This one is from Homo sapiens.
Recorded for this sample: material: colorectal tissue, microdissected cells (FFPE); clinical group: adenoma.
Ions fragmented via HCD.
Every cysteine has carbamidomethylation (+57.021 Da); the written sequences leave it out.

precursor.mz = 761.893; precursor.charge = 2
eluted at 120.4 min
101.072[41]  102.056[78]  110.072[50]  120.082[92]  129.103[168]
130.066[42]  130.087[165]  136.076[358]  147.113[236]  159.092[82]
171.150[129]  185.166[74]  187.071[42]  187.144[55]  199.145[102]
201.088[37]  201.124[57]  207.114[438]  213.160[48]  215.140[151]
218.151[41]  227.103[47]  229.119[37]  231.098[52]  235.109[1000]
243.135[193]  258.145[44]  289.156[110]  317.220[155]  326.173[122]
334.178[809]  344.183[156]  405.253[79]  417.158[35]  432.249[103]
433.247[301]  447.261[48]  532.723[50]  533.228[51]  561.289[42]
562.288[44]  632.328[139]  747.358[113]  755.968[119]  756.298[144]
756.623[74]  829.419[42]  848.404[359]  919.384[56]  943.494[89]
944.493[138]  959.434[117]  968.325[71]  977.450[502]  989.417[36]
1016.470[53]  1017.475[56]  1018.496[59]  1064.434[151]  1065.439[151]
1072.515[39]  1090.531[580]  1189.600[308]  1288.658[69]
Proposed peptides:
  AYVVIETDAEDGIK (99%)
Mods: none
Monoisotopic mass: 1521.7563 Da
Share of listed intensity explained: 77%
Organism: Homo sapiens
Order taken from the database: A1-Y2, G12-I13
Labelled peaks: imm(E) at 102.056, y1-H2O at 129.103, y1-NH3 at 130.087, imm(Y) at 136.076, y1 at 147.113, int. VV-CO at 171.150, int. VI-CO at 185.166, int. DA at 187.071, int. VV at 199.145, int. AE at 201.088, a2 at 207.114, int. VI at 213.160, int. IE-CO at 215.140, int. ET at 231.098, b2 at 235.109, int. IE at 243.135, y3 at 317.220, int. IET-H2O at 326.173, b3 at 334.178, int. IET at 344.183, a4 at 405.253, y4 at 432.249, b4 at 433.247, y5 at 561.289, y6 at 632.328, y7 at 747.358, y8 at 848.404, y9-H2O at 959.434, y9 at 977.450, y10-H2O at 1072.515, y10 at 1090.531, y11 at 1189.600, y12 at 1288.658